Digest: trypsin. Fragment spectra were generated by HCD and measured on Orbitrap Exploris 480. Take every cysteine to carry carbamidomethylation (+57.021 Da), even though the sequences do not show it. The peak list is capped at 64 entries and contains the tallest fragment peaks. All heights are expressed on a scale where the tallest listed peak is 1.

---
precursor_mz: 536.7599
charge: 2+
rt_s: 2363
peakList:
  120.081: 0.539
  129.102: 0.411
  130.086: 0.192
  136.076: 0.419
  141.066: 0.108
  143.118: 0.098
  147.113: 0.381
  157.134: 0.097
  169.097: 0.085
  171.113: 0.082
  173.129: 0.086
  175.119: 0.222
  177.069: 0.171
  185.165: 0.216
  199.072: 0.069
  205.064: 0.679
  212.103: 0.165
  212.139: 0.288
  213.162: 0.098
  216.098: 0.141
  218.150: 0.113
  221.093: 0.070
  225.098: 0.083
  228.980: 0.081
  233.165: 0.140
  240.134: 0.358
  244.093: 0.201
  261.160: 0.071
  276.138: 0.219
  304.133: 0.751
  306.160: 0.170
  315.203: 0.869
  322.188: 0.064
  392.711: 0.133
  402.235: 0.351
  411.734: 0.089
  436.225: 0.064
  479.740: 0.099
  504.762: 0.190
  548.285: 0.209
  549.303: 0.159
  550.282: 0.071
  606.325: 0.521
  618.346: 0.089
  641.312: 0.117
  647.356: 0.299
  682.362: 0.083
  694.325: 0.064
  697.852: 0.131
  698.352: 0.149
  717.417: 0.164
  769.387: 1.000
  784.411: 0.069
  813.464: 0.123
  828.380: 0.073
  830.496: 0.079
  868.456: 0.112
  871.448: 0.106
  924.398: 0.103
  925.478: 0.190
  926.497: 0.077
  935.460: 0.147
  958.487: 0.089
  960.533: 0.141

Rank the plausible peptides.
M[+15.9949]GVYGFSPAK, 0.99

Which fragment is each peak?
769.387,y7
315.203,y3
304.133,b3
205.064,b2
120.081,imm. F
606.325,y6
136.076,imm. Y
129.102,y1-H2O
147.113,y1
240.134,b3-CH4SO
402.235,y4
276.138,a3
130.086,y1-NH3
504.762,prec-CH4SO++
925.478,y9
177.069,a2
549.303,y5
218.150,y2
868.456,y8
141.066,b2-CH4SO
169.097,int PA
221.093,int YG
694.325,b7-CH4SO